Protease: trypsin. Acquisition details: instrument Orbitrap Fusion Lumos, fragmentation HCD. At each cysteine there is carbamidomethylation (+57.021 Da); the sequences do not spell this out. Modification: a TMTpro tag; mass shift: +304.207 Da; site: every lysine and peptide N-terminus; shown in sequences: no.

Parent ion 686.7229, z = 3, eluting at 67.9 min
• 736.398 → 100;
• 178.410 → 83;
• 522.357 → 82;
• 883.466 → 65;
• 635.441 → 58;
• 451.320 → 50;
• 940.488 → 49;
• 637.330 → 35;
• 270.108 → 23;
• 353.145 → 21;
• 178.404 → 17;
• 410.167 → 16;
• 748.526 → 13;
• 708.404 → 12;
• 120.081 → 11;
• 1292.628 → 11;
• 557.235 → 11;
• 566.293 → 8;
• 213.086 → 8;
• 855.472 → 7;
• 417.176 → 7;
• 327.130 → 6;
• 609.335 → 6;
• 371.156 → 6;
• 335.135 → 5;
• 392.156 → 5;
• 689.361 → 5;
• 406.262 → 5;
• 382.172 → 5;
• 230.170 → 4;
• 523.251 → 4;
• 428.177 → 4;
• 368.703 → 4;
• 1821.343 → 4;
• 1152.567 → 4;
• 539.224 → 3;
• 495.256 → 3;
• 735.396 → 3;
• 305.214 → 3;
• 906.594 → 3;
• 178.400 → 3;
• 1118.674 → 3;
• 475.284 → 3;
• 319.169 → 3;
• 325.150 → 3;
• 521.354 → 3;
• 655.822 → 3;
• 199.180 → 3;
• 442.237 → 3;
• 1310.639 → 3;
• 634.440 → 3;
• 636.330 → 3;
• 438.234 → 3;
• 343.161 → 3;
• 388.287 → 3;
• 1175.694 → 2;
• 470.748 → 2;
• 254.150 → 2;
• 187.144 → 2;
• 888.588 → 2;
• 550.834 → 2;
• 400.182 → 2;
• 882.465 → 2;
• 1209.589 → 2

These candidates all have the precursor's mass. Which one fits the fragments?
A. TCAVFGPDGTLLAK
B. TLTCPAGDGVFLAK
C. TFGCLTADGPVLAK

A
Matched b and y ions stand at 16 for A, 4 for B and 7 for C.

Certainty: 0.99
Ions assigned:
* 451.320 = y1
* 522.357 = y2
* 635.441 = y3
* 748.526 = y4
* 906.594 = y6
* 1118.674 = y8
* 1175.694 = y9
* 406.262 = b1
* 566.293 = b2
* 637.330 = b3
* 736.398 = b4
* 883.466 = b5
* 940.488 = b6
* 1152.567 = b8
* 1209.589 = b9
* 1310.639 = b10
* 888.588 = y6-18
* 550.834 = y8-18^2+
* 1292.628 = b10-18
* 609.335 = a3
* 708.404 = a4
* 855.472 = a5
* 213.086 = int(PD)
* 270.108 = int(GPD)
* 327.130 = int(GPDG)
* 371.156 = int(PDGT)
* 417.176 = int(FGPD)
* 120.081 = imm. F
* 305.214 = intact tag